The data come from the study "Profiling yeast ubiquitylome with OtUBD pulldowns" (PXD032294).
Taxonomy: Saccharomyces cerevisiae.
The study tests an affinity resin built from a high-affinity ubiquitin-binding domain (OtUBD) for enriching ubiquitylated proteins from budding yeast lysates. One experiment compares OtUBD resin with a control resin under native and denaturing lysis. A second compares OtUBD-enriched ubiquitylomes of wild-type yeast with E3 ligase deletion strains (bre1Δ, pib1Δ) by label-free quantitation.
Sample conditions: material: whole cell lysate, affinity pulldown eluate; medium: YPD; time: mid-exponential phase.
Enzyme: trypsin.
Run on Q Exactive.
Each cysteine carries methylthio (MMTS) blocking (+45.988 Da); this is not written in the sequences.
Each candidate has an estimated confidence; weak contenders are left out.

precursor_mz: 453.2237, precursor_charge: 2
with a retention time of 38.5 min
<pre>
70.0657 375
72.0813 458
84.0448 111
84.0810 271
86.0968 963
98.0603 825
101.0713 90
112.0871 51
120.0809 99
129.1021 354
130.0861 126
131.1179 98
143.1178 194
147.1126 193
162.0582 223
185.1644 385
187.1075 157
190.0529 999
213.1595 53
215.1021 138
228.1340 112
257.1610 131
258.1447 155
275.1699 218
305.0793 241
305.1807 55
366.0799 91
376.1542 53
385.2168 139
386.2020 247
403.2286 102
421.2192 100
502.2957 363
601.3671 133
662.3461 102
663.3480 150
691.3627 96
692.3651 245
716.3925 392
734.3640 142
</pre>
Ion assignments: 147.11 is y1, 275.17 is y2, 403.23 is y3, 502.30 is y4, 601.37 is y5, 716.39 is y6, 190.05 is b1, 305.08 is b2, 129.10 is y1-H2O, 130.09 is y1-NH3, 257.16 is y2-H2O, 258.14 is y2-NH3, 385.22 is y3-H2O, 386.20 is y3-NH3, 162.06 is a1, 376.15 is a3, 187.11 is internal DV-CO, 215.10 is internal DV, 228.13 is internal VQ, 72.08 is Imm-V, 84.04 is Imm-Q-NH3, 84.08 is Imm-K-NH3, 101.07 is Imm-Q
Leading candidate: (ac)-M(ox)DVVQQK, 99%
Modifications: acetylation on the N-terminus and oxidation on M1
Intensity explained: 57%
Cleavages seen: 6 of 6
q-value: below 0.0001
Species: Saccharomyces cerevisiae
Observed mass: 904.433 Da